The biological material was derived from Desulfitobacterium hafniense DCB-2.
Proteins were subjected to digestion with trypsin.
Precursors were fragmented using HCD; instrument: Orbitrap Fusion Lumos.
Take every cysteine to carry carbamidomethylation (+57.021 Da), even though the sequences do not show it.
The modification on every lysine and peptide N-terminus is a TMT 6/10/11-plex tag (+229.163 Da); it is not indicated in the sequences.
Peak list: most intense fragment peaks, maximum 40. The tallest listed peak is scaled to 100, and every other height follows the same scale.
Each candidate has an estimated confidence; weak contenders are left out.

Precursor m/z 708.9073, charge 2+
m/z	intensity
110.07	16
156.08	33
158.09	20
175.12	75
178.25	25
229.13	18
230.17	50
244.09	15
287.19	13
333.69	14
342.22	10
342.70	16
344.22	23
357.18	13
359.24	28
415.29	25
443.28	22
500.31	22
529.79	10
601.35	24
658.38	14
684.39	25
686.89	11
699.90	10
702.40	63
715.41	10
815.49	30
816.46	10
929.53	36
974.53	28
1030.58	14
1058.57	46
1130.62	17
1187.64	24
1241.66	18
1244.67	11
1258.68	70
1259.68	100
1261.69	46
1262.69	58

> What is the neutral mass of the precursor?
1415.800 Da, where the mass equals 2 times (m/z − 1.00728).

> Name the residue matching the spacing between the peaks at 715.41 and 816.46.
Observed 101.05, residue mass 101.05, matched to threonine (T).

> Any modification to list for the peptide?
No reportable modification.

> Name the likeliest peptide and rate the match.
GGVGTTLNELAR
Conf.: 99%

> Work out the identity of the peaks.
y(1)-NH3	158.09
y(1)	175.12
y(2)-NH3	229.13
cleaved tag	230.17
internal NE	244.09
b(1)	287.19
y(3)-NH3	342.22
b(2)	344.22
internal LNE	357.18
y(3)	359.24
a(3)	415.29
b(3)	443.28
b(4)	500.31
b(5)	601.35
b(6)-H2O	684.39
parent-H2O 2+	699.90
b(6)	702.40
y(6)	715.41
b(7)	815.49
y(7)	816.46
b(8)	929.53
y(9)	974.53
a(9)	1030.58
b(9)	1058.57
y(11)	1130.62

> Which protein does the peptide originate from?
Hydrogenase expression/formation protein HypE (Dhaf_3633, B8FQW3), residues 217 to 228.

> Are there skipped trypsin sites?
No, none.

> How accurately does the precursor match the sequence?
Expected m/z 708.9040; deviation +4.6 ppm.